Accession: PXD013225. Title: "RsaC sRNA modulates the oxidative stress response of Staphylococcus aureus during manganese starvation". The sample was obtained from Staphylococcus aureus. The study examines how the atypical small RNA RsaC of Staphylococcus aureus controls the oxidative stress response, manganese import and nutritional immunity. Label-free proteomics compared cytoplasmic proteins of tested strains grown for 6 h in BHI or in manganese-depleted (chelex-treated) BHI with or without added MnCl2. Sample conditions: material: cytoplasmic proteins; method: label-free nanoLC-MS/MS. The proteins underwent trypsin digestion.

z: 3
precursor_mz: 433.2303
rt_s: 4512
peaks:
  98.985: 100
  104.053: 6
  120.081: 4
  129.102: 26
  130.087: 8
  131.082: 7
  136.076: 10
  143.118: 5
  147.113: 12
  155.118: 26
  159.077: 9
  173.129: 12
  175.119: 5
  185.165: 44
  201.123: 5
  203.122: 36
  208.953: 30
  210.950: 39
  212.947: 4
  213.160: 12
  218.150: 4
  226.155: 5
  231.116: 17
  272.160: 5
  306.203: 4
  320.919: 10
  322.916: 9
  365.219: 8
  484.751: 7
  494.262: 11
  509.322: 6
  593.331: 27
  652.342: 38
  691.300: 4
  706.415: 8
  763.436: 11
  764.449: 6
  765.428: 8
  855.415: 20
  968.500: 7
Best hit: VMVICENPKHK - near certain
Modified residues: none
Molecular formula: C56H96N16O15S2
Calculated mass: 1296.6682 Da
Precursor mass error: +0.6 ppm
Matched intensity: 24%
Bonds covered: 5 of 10
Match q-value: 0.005
Species: Staphylococcus aureus
Residues the ladder does not order: V1-M2, C5-N7, P8-H10
Peak assignments: 104.05 (imm M) | 129.10 (y1-H2O) | 130.09 (y1-NH3) | 147.11 (y1) | 203.12 (a2) | 231.12 (b2) | 484.75 (y8(2+)) | 509.32 (y4) | 855.42 (y7) | 968.50 (y8)